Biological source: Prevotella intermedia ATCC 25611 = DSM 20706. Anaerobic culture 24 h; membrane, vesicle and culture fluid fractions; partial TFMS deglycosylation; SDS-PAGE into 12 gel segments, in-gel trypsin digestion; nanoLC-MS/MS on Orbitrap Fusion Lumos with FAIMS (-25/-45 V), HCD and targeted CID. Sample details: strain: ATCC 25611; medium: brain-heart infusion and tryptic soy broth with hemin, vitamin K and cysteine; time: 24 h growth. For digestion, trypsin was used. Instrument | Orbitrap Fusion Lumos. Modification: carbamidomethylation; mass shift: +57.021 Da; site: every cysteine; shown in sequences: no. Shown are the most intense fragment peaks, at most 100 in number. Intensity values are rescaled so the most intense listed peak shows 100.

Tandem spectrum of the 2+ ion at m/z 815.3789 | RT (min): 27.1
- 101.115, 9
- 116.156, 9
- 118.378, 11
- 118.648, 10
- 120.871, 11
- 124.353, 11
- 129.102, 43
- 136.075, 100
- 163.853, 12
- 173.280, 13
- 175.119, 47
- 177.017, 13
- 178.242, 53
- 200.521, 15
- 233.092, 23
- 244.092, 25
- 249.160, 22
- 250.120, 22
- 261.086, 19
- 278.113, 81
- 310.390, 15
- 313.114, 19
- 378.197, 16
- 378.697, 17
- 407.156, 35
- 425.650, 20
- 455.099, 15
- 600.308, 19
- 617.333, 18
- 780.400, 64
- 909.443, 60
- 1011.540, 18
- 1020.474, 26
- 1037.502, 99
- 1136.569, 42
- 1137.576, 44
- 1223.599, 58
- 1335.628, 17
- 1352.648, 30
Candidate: YNESVQEYNQTVR (prob. 0.99)
PTMs: none
Chemical formula: C69H104N20O26
Theoretical neutral mass: 1628.7431 Da
Intensity explained: 68%
Neutral mass: 1628.743 Da
Stretches of unproven order: Y1-N2, N9-V12
Peak assignments: 175.12: y1; 617.33: y5; 780.40: y6; 909.44: y7; 1037.50: y8; 1136.57: y9; 1223.60: y10; 1352.65: y11; 278.11: b2; 407.16: b3; 600.31: y5-NH3; 1020.47: y8-NH3; 1335.63: y11-NH3; 261.09: b2-NH3; 250.12: a2; 244.09: internal NE; 136.08: imm(Y); 1137.58: y9 M+1